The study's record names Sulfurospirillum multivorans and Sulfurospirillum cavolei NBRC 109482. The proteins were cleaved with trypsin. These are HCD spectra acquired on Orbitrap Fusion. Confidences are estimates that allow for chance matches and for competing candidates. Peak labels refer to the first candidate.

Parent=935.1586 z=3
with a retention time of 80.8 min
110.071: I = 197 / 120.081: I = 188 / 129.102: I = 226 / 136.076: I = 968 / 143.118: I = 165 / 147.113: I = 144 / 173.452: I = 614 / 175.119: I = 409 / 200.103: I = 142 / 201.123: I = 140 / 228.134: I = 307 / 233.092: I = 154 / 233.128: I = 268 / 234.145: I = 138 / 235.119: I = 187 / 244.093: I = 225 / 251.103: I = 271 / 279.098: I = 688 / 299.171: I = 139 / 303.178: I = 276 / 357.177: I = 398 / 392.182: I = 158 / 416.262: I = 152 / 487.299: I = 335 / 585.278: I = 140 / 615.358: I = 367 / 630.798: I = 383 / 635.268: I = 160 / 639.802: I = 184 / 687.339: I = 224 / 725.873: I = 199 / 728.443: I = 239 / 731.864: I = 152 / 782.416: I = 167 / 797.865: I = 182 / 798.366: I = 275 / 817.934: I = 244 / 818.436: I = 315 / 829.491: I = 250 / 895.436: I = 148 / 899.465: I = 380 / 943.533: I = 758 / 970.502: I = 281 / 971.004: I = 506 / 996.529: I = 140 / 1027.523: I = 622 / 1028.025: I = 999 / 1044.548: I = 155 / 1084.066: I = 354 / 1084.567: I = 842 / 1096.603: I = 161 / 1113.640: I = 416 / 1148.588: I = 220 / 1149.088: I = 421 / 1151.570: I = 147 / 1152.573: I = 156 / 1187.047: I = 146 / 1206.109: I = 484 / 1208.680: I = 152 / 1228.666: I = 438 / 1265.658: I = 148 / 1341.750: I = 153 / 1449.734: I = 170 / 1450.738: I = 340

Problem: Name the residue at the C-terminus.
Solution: Arginine (R)

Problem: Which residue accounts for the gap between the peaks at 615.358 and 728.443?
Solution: The interval measures 113.085 and matches leucine or isoleucine (L/I), residue mass 113.084.

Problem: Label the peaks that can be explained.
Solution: 175.12 is y1, 303.18 is y2, 416.26 is y3, 487.30 is y4, 615.36 is y5, 728.44 is y6, 829.49 is y7, 943.53 is y8, 1113.64 is y10, 1228.67 is y11, 1341.75 is y12, 200.10 is b2, 639.80 is b12++, 731.86 is b14++, 1096.60 is y10-NH3, 630.80 is b12-H2O++, 687.34 is b13-H2O++, 357.18 is internal ALDG, 110.07 is Imm-H

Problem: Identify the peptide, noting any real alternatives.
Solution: QAPEIAHETAETLALDGINTLQAIQR
Assignment confidence: confident, 99%
Likely also present: YDLNELNAAYAIGQLEKNESFIER (3+), giving 279.10 is b2, 392.18 is b3, 635.27 is b5, 1151.57 is y9, 1449.73 is y12